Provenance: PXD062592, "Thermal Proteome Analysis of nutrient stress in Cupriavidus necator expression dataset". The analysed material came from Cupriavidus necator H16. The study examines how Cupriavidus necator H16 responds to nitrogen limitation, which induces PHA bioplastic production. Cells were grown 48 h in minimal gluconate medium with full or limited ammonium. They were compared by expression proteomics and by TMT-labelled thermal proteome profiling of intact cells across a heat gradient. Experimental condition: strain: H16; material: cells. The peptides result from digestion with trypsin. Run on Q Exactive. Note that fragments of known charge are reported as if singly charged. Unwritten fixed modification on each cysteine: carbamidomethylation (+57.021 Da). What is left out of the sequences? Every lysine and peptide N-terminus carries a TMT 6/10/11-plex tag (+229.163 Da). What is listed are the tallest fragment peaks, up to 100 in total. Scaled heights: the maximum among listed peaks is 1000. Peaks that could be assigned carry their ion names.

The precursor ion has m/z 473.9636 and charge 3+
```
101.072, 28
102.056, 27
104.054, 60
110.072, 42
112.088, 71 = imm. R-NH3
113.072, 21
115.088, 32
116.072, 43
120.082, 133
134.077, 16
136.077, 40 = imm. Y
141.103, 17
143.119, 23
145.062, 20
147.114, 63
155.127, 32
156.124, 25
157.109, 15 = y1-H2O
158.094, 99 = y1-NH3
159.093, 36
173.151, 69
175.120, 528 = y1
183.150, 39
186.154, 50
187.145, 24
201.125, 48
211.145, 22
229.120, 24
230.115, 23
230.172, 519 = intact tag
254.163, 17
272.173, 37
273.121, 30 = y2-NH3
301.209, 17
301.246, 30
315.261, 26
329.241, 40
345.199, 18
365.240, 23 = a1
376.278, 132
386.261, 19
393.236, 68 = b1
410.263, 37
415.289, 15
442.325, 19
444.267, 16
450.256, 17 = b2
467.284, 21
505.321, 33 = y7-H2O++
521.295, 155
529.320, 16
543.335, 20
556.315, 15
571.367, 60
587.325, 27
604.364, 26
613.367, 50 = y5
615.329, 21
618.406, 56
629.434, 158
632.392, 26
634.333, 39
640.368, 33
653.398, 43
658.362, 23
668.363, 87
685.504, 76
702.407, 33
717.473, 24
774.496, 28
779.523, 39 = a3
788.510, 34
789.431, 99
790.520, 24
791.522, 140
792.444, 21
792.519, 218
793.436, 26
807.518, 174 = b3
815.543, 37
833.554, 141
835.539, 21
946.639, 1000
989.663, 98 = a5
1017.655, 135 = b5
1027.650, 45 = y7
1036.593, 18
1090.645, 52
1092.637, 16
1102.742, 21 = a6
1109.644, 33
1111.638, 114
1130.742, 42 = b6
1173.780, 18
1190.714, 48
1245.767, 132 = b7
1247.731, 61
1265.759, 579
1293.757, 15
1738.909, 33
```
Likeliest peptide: YGKPIIDR
Confidence: 98%
Other candidates: none close
Share of listed intensity explained: 30% | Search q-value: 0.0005 | Measured neutral mass: 1418.869 Da | Order taken from the database: P4-I5